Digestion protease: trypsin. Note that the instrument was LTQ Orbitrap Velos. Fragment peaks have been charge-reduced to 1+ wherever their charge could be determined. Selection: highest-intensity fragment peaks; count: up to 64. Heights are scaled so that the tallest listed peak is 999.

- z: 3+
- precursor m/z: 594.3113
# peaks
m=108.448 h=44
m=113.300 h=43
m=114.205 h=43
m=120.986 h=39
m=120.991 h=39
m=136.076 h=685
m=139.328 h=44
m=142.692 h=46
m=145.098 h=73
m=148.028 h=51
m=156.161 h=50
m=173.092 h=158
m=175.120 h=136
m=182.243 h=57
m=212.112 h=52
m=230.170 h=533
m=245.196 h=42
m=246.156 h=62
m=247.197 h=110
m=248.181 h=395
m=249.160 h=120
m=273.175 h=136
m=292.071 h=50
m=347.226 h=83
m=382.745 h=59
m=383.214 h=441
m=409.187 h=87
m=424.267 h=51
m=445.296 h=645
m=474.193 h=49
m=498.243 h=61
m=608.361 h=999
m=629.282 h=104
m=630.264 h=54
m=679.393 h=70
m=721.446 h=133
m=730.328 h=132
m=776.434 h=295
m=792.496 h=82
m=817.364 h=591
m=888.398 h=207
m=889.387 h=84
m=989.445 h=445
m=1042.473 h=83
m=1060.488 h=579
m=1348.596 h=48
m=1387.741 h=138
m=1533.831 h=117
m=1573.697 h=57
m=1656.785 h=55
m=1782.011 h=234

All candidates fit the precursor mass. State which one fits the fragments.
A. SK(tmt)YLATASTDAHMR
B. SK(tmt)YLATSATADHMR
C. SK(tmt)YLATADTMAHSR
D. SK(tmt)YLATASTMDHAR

The answer is D.

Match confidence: firm, 99%
Peaks accounted for: 608.36 b3 | 136.08 imm Y | 445.30 b2 | 817.36 y7 | 1060.49 y10 | 230.17 cleaved tag | 989.45 y9 | 383.21 y3 | 888.40 y8 | 173.09 internal AT | 175.12 y1 | 721.45 b4 | 730.33 y6 | 629.28 y5 | 409.19 y7++ | 1042.47 y10-H2O | 145.10 internal AT-CO | 246.16 y2 | 498.24 y4